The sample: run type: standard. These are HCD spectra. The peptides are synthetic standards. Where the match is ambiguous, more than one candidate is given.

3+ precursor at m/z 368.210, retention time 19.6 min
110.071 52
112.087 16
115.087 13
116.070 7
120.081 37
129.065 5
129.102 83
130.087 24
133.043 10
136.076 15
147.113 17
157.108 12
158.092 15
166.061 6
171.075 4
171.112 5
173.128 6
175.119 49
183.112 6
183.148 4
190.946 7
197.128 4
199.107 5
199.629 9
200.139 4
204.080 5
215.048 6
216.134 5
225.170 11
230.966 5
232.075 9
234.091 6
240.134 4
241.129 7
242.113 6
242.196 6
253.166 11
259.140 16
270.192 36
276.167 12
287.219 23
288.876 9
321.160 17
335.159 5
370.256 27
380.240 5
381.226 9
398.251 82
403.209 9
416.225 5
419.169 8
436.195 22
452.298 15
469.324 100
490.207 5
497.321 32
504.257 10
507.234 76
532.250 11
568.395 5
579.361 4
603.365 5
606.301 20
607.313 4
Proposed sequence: RLQVVAC[Carbamidomethyl]TR
Match confidence: 0.99
Next best: none
Chemical formula: C45H83N17O13S; Observed mass: 1101.608 Da
Assigned peaks: 175.12 [y1 +R], 276.17 [y2 +T], 436.20 [y3 +C[Carbamidomethyl]], 507.23 [y4 +A], 606.30 [y5 +V], 270.19 [b2 +RL], 398.25 [b3 +Q], 199.63 [b3^2], 497.32 [b4 +V], 157.11 [y1-H2O], 158.09 [y1-NH3], 259.14 [y2-NH3], 419.17 [y3-NH3], 490.21 [y4-NH3], 253.17 [b2-NH3], 380.24 [b3-H2O], 381.23 [b3-NH3], 579.36 [b5-NH3], 242.20 [a2], 370.26 [a3], 469.32 [a4], 171.11 [internal-VA], 204.08 [internal-AC[Carbamidomethyl]-CO], 232.08 [internal-AC[Carbamidomethyl]], 112.09 [immonium R-NH3], 133.04 [immonium C(cam)]